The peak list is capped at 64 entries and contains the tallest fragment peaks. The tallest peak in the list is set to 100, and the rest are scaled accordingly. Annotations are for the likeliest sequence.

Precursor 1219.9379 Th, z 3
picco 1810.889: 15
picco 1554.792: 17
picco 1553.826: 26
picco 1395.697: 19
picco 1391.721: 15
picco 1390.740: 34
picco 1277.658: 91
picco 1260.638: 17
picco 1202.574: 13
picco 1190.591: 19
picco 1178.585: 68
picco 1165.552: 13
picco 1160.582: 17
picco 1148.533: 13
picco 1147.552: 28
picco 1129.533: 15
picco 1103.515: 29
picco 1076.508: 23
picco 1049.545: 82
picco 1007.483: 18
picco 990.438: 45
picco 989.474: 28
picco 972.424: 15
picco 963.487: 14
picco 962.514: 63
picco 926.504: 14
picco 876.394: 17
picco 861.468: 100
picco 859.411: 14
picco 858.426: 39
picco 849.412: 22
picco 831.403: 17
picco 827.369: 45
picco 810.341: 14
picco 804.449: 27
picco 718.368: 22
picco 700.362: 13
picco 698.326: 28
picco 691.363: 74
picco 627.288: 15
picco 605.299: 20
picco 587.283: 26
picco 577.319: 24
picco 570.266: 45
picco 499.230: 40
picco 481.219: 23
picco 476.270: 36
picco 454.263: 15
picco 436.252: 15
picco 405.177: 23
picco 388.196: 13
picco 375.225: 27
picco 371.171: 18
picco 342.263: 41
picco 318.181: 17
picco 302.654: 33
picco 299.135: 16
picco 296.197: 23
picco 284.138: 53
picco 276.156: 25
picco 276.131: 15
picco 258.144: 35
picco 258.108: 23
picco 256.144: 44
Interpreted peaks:
- y2 +EK, 276.156
- y3 +V, 375.225
- y4 +T, 476.270
- y5 +T, 577.319
- y6 +N, 691.363
- y7 +I, 804.449
- y8 +G, 861.468
- y9 +T, 962.514
- y10 +S, 1049.545
- y11 +E, 1178.585
- y12 +V, 1277.658
- y13 +I, 1390.740
- y14 +Y, 1553.826
- y17 +GAE, 1810.889
- y22^2, 1190.591
- b6, 718.368
- b7 +M, 849.412
- b9 +SA, 1007.483
- b11 +SA, 1165.552
- y2-18, 258.144
- y11-18, 1160.582
- b3-18, 296.197
- b6-18, 700.362
- b7-18, 831.403
- b9-18, 989.474
- b10-18, 1076.508
- b11-18, 1147.552
- b11-17, 1148.533
- b12-18, 1260.638
- PW-28 internal, 256.144
- QE internal, 258.108
- PW internal, 284.138
- PWS internal, 371.171
- FQE internal, 405.177
- PWSQ internal, 499.230
- PWSQA internal, 570.266
- PWSQAG internal, 627.288
Peptide: ITVFQEMSASAIPWSQAGAEYIVESTGINTTVEK, probability 99%
Molecular formula: C162H253N39O55S
Monoisotopic mass: 3656.7920 Da
Explained intensity: 68%
Backbone bonds with an ion: 19 of 33
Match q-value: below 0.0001
Source protein: Glyceraldehyde-3-phosphate dehydrogenase (EmuJ_000254600, A0A087W2E9)
Measured neutral mass: 3656.792 Da

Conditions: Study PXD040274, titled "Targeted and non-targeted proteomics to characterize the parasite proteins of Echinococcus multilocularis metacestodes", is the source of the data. Organism of origin: Echinococcus multilocularis. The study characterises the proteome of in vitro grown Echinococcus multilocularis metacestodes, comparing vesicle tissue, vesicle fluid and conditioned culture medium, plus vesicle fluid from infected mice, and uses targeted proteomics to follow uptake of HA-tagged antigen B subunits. Conditions of this sample: material: metacestode vesicle tissue; method: nanoLC C18, Q Exactive, data-dependent label-free. Protein digestion was performed with trypsin. Fragmentation was carried out by HCD.